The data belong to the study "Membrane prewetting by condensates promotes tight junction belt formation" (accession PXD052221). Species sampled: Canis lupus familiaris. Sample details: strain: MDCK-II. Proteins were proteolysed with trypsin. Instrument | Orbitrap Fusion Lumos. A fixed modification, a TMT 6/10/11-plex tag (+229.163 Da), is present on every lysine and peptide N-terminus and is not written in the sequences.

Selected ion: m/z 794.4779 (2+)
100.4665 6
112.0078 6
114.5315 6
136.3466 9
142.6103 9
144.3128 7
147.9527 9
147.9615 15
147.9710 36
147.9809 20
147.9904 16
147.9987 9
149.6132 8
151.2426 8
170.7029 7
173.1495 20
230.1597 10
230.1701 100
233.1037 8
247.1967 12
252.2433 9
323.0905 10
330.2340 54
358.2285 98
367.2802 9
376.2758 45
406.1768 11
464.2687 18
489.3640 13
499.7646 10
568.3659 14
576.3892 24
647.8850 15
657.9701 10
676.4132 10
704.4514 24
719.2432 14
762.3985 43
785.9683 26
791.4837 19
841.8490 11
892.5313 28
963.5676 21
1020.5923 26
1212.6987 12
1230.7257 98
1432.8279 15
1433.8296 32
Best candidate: QPLGATSGASLK - 0.99
Monoisotopic mass: 1586.9398 Da | Explained intensity: 57% | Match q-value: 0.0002 | Protein: Nuclear receptor coactivator 5 (NCOA5, A0A8C0RNQ9) | Protein's organism: Canis lupus | Observed mass: 1586.941 Da
Ions assigned:
mz,ion
230.1701,cleaved tag
330.2340,a1
358.2285,b1
376.2758,y1
489.3640,y2
568.3659,b3
576.3892,y3
704.4514,y5
785.9683,p-17^2
791.4837,y6
892.5313,y7
963.5676,y8
1020.5923,y9
1230.7257,y11